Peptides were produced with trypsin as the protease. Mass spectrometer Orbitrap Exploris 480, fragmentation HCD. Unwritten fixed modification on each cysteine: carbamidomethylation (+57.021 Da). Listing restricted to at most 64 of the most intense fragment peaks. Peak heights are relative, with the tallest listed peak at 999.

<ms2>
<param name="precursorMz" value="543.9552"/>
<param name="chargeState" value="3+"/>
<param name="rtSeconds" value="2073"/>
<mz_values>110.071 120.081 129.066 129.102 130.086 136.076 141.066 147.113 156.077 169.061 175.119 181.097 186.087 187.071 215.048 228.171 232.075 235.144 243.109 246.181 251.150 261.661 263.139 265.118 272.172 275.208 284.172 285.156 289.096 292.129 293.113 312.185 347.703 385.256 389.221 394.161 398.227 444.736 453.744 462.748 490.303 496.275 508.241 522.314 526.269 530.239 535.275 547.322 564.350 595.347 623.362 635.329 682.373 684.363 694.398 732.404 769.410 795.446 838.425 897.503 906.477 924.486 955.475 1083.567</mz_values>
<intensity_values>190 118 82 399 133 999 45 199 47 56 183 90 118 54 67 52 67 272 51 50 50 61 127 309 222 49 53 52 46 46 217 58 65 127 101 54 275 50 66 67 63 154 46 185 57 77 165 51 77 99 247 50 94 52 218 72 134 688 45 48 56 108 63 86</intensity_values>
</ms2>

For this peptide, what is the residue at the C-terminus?
K = lysine.

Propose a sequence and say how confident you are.
1. KVYVGQGESSVSYVK 0.99

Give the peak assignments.
* 129.102 = y1-H2O
* 130.086 = y1-NH3
* 136.076 = immonium Y
* 147.113 = y1
* 228.171 = b2
* 243.109 = GQG internal
* 246.181 = y2
* 285.156 = VGQ internal
* 490.303 = b4
* 496.275 = y4
* 547.322 = b5
* 595.347 = y5
* 682.373 = y6
* 732.404 = b7
* 769.410 = y7
* 955.475 = y9

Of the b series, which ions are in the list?
b2, b4, b5 and b7.

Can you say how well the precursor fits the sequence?
The m/z should be 543.9543 in theory, so the error is +1.7 ppm.